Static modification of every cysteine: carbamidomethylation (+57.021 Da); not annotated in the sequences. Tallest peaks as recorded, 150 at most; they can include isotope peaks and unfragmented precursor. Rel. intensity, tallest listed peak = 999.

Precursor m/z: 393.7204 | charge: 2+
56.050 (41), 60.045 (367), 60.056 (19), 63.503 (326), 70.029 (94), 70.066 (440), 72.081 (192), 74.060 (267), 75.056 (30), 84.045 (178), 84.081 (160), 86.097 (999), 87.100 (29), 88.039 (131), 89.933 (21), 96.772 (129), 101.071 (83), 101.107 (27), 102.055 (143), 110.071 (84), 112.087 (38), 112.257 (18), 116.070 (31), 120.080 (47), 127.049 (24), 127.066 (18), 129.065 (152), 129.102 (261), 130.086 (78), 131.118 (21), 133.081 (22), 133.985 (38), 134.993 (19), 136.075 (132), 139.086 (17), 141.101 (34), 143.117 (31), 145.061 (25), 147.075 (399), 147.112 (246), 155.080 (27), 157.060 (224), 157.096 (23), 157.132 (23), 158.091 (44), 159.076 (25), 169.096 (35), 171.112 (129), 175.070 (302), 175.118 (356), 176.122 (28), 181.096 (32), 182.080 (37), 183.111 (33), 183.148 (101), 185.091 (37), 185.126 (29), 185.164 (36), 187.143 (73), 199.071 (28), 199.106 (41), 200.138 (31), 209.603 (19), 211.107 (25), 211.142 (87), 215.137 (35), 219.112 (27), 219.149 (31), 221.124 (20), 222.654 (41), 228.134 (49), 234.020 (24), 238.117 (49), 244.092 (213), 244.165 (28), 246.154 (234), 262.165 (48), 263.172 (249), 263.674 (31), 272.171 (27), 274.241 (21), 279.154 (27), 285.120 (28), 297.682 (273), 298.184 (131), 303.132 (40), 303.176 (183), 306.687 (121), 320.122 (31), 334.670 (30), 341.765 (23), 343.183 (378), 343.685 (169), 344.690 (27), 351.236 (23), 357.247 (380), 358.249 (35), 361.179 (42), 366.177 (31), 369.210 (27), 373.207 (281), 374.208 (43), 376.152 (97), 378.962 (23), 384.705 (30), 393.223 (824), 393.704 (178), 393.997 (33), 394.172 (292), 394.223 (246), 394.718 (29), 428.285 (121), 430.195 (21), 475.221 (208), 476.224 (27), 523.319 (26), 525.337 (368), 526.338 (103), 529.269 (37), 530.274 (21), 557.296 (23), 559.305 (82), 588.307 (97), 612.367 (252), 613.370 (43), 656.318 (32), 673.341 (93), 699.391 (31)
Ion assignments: 60.045 a1 | 70.066 immonium P | 84.081 immonium K-NH3 | 86.097 immonium L/I | 87.100 immonium L/I+i | 101.107 immonium K | 129.102 y1-H2O | 130.086 y1-NH3 | 141.101 int(PA-CO) | 147.075 a2 | 147.112 y1 | 157.060 b2-H2O | 157.096 int(SP-CO) | 169.096 int(PA) | 175.070 b2 | 183.148 int(PL-CO) | 185.091 int(SP) | 211.142 int(PL) | 244.092 b3-H2O | 263.172 y5²⁺ | 263.674 y5²⁺+i | 297.682 y6-H2O²⁺ | 298.184 y6-H2O²⁺+i | 306.687 y6²⁺ | 357.247 y3 | 358.249 y3+i | 428.285 y4 | 525.337 y5 | 526.338 y5+i | 612.367 y6 | 613.370 y6+i
Ranked matches:
1) SSSPAPLK (confidence 0.99)
Molecular formula: C34H59N9O12
Monoisotopic mass: 785.4283 Da
Precursor error: -2.6 ppm
Share of listed intensity explained: 44%
Backbone bonds with an ion: 5 of 7
Order not shown by the fragments: P6-L7

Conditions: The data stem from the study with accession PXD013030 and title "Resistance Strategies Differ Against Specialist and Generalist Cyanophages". Sample details: organism: Synechococcus; treatment: cyanophage infection. Proteolysis was carried out with trypsin. The fragmentation method was HCD, and the measurements were made on Q Exactive.